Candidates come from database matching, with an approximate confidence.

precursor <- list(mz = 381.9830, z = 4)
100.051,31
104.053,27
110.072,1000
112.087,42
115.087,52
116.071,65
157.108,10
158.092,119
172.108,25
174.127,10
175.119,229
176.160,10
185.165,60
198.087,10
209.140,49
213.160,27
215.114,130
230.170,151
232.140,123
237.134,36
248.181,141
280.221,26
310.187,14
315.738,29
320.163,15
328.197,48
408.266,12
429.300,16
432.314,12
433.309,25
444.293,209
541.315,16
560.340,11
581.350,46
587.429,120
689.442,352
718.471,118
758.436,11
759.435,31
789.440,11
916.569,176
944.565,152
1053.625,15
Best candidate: (tmt)-K(tmt)MPEHVLGR
Conf.: 99%
Other possibilities: none found
Chemical formula: C62[13C]8H119N17[15N]2O16S; Calculated monoisotopic mass: 1523.9012 Da; Backbone bonds with an ion: 7 of 8; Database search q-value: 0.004; Protein match: Dual specificity mitogen-activated protein kinase kinase 5 (MAP2K5, Q13163); Neutral mass: 1523.903 Da; Stretches of unproven order: V6-L7
Labelled peaks:
104.053  imm. M
110.072  imm. H
112.087  imm. R-NH3
157.108  y1-H2O
158.092  y1-NH3
175.119  y1
185.165  internal VL-CO
209.140  internal HV-CO
213.160  internal VL
215.114  y2-NH3
230.170  intact tag
232.140  y2
237.134  internal HV
328.197  y3-NH3
408.266  b3++
444.293  y4
541.315  b5++
581.350  y5
587.429  b1
718.471  b2
789.440  y7-H2O
916.569  a4
944.565  b4

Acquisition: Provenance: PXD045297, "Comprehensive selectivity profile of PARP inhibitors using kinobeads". In terms of species, the sample is from Homo sapiens. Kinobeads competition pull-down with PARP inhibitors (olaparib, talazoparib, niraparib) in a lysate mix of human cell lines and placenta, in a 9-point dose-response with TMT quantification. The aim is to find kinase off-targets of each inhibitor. Sample details: material: lysate mix of HEK293, K-562, HepG2 cells and placenta; method: kinobeads pull-down, TMT labelled. Proteins were digested with trypsin.